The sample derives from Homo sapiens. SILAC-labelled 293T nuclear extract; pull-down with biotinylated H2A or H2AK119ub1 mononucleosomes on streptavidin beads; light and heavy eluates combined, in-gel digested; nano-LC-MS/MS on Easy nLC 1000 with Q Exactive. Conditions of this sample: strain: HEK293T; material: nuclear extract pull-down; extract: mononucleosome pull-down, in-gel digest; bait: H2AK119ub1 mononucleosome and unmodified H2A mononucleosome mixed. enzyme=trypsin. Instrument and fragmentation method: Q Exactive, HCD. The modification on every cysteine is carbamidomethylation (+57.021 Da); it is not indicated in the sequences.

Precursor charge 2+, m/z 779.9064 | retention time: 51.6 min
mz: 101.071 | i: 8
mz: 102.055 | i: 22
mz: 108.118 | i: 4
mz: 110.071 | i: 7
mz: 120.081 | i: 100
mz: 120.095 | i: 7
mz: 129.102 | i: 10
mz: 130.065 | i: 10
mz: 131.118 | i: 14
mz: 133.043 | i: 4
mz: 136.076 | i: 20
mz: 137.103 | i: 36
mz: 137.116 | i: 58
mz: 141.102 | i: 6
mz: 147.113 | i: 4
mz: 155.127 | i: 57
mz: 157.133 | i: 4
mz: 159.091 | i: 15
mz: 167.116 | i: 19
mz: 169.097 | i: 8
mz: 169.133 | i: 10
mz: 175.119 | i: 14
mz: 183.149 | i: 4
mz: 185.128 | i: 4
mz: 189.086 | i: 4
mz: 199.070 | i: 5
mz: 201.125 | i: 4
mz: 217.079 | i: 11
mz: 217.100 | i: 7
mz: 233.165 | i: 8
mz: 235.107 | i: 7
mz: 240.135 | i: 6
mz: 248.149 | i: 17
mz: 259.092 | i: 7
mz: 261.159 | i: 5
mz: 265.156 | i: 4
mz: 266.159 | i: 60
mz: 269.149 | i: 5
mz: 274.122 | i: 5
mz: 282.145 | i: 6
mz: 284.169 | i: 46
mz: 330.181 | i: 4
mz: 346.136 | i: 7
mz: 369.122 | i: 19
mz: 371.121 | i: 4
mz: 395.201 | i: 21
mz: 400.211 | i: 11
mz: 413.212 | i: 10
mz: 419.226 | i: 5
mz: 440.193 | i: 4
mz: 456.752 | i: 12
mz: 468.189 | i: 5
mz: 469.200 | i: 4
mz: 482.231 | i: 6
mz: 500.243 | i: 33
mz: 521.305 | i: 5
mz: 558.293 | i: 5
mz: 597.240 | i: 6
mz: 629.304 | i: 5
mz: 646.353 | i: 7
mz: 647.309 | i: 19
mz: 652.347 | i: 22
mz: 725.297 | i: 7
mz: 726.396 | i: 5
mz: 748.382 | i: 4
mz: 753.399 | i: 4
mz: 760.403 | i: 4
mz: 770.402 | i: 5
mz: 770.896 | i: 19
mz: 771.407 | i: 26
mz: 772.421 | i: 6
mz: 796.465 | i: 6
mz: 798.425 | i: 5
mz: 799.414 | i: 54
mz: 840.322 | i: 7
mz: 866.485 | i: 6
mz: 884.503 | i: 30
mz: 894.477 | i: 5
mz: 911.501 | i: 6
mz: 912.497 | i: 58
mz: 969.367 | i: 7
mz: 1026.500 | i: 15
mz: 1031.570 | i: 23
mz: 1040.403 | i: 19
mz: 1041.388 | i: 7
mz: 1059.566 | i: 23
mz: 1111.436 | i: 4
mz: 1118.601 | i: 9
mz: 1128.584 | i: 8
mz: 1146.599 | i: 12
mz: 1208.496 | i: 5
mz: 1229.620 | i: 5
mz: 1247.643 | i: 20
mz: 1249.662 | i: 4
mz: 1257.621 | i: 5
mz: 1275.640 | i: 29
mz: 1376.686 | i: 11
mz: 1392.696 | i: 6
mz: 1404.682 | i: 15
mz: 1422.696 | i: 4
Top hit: R[Label:13C(6)15N(4)]PVSAMFIFSEEK[Label:13C(6)15N(2)] (confidence 99%)
Mods: a heavy SILAC label on R1 and a heavy SILAC label on K13 | Chemical formula: C58[13C]12H109N11[15N]6O20S | Calculated monoisotopic mass: 1557.7980 Da | Intensity explained: 62% | Cleavages seen: 9 of 12 | Protein: Nucleolar transcription factor 1 (UBTF, P17480) | Location: 409-421
Peaks accounted for: Imm-E at 102.055 | Imm-F at 120.081 | y1-H2O at 137.116 | y1 at 155.127 | int FI-CO at 233.165 | int FS at 235.107 | int EE at 259.092 | int FI at 261.159 | y2-H2O at 266.159 | y2 at 284.169 | y3-H2O at 395.201 | b7++ at 400.211 | y3 at 413.212 | b8++ at 456.752 | y4-H2O at 482.231 | y4 at 500.243 | b5 at 521.305 | y5-H2O at 629.304 | y5 at 647.309 | b6 at 652.347 | p-H2O++ at 770.896 | b7 at 799.414 | a8 at 884.503 | b8 at 912.497 | a9 at 1031.570 | b9 at 1059.566 | a10 at 1118.601 | b10-H2O at 1128.584 | b10 at 1146.599 | a11 at 1247.643 | b11-H2O at 1257.621 | b11 at 1275.640 | a12 at 1376.686 | y12 at 1392.696 | b12 at 1404.682